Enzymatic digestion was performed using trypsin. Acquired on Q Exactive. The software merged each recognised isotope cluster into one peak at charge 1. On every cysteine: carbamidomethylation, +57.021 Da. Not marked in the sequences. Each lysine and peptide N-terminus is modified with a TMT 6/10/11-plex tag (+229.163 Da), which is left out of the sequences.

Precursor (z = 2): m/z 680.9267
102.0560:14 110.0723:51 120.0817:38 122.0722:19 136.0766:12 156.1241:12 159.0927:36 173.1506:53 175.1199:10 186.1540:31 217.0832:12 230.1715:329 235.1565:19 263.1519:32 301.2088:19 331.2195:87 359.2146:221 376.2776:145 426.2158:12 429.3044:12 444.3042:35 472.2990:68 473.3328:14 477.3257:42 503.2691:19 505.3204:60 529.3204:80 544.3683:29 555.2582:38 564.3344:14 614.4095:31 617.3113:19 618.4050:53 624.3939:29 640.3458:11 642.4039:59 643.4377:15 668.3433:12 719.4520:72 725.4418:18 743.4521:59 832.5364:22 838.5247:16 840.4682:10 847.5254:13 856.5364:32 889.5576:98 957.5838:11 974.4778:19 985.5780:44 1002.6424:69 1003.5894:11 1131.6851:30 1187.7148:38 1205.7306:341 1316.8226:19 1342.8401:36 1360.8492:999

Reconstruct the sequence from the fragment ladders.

The precursor ion (m/z 680.9267, charge 2+) has a neutral mass of 1359.839 Da.

y ladder (C-terminus first), start = water + proton (19.018):
y1 376.2776: +357.2598 = K(+229.16)
y2 505.3204: +129.0428 = E
y3 618.4050: +113.0846 = L/I
y4 719.4520: +101.0470 = T
y5 832.5364: +113.0844 = L/I
y6 889.5576: +57.0212 = G
y7 1002.6424: +113.0848 = L/I
Gap between the last y ion and the whole peptide (MH+): 358.20 = E with the terminal +229.16

Here is the b series, read from the N-terminus and starting from a proton (1.007):
b1 359.2146: +358.2073 = E with the terminal +229.16
b2 472.2990: +113.0844 = L/I
b3 529.3204: +57.0214 = G
b4 642.4039: +113.0835 = L/I
b5 743.4521: +101.0482 = T
b6 856.5364: +113.0843 = L/I
b7 985.5780: +129.0416 = E
Delta mass, final b ion to full peptide (MH+ minus water): 357.26 = K(+229.16)

EIGLTLEK matches; calculated mass 1359.838 Da. These steps cannot tell L from I.

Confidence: 99%
Explained peaks:
m/z 102.0560: imm(E)
m/z 230.1715: whole tag
m/z 331.2195: a(1)
m/z 359.2146: b(1)
m/z 376.2776: y(1)
m/z 444.3042: a(2)
m/z 472.2990: b(2)
m/z 505.3204: y(2)
m/z 529.3204: b(3)
m/z 614.4095: a(4)
m/z 618.4050: y(3)
m/z 624.3939: b(4)-18
m/z 642.4039: b(4)
m/z 719.4520: y(4)
m/z 725.4418: b(5)-18
m/z 743.4521: b(5)
m/z 832.5364: y(5)
m/z 838.5247: b(6)-18
m/z 856.5364: b(6)
m/z 889.5576: y(6)
m/z 957.5838: a(7)
m/z 985.5780: b(7)
m/z 1002.6424: y(7)
m/z 1360.8492: prec